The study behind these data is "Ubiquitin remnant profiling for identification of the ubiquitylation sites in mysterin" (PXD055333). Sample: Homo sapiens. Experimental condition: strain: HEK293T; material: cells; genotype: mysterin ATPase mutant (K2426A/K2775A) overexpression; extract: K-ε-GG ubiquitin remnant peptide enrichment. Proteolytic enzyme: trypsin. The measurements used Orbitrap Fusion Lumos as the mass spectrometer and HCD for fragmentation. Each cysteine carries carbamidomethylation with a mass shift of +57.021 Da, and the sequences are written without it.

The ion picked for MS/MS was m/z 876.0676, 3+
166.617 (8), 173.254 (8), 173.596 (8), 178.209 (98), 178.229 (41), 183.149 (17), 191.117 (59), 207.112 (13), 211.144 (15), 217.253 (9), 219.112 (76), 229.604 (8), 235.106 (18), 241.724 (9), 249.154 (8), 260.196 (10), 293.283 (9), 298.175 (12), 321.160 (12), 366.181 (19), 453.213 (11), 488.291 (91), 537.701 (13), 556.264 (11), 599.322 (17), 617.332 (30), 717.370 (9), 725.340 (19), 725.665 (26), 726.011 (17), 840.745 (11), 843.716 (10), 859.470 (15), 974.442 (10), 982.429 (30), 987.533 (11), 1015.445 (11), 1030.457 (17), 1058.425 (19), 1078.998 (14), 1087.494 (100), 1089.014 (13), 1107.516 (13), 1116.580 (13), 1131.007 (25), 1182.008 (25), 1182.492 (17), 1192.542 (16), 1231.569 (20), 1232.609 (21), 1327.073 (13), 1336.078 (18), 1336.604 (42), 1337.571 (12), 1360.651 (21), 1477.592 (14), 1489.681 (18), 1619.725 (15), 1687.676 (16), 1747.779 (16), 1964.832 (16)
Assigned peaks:
260.196,y2 +LK
488.291,y4 +PM
617.332,y5 +E
859.470,y6 +K(+114.04)
987.533,y7 +Q
1116.580,y8 +E
1360.651,y10 +ED
1489.681,y11 +E
1747.779,y13 +EE
982.429,y15²⁺ +SE
1087.494,y17²⁺ +PL
1131.007,y18²⁺ +S
219.112,b2 +FA
366.181,b3 +F
453.213,b4 +S
599.322,y5-H2O
1030.457,y16-NH3²⁺
191.117,a2
183.149,PL-CO internal
207.112,FS-CO internal
211.144,PL internal
235.106,FS internal
298.175,SPL internal
556.264,PLSEE internal
Best candidate: FAFSPLSEEEEEDEQK(+114.04)EPMLK
Confidence: 99%
PTMs: a diglycine remnant of ubiquitin on K16 | Theoretical neutral mass: 2625.1792 Da | Explained intensity: 51% | Bonds covered: 13 of 20 | From protein: Transmembrane protein 87A (TMEM87A, Q8NBN3) | Organism: Homo sapiens